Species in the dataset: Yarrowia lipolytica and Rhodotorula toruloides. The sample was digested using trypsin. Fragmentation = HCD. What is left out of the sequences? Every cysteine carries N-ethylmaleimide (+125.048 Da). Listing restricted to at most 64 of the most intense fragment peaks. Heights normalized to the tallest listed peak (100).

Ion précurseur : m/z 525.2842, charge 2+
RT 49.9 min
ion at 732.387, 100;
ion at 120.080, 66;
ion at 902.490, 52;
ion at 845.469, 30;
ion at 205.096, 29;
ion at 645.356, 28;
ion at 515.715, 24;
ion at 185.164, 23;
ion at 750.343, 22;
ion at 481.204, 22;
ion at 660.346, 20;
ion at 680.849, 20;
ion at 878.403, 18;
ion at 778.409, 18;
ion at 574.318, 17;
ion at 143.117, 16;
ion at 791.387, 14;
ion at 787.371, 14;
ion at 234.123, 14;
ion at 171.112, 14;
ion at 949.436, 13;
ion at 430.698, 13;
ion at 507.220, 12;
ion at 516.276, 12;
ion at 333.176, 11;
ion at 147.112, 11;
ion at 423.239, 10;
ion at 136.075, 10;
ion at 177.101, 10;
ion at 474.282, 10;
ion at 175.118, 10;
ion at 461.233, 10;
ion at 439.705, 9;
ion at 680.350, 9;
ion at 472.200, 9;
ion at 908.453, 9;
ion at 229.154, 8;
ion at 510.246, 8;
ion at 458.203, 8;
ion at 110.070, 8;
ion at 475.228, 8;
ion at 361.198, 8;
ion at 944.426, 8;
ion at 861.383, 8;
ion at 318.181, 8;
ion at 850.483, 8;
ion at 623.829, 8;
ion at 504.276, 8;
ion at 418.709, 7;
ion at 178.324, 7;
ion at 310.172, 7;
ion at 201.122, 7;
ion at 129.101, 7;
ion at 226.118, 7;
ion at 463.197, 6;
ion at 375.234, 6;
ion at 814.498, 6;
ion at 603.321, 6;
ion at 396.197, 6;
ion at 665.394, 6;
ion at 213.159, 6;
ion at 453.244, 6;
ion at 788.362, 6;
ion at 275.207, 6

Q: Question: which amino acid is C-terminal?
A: Lysine, symbol K.

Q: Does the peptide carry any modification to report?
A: No reportable modification.

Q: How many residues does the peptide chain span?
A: 10 residues long.

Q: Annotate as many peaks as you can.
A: y1 147.112 | y3 333.176 | y4 461.233 | y5 574.318 | y6 645.356 | y7 732.387 | y8 845.469 | y8++ 423.239 | y9 902.490 | b2 205.096 | b3 318.181 | y1-H2O 129.101 | a2 177.101 | prec-H2O++ 516.276 | int GL-CO 143.117 | int GL 171.112 | int LS 201.122 | F immonium 120.080

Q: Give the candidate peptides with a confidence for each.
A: FGLSAIQGEK (99%)

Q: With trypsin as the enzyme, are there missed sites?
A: No, none.

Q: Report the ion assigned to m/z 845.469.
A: The signal at m/z 845.469 is annotated y8: the last 8 residues (LSAIQGEK), charge 1+.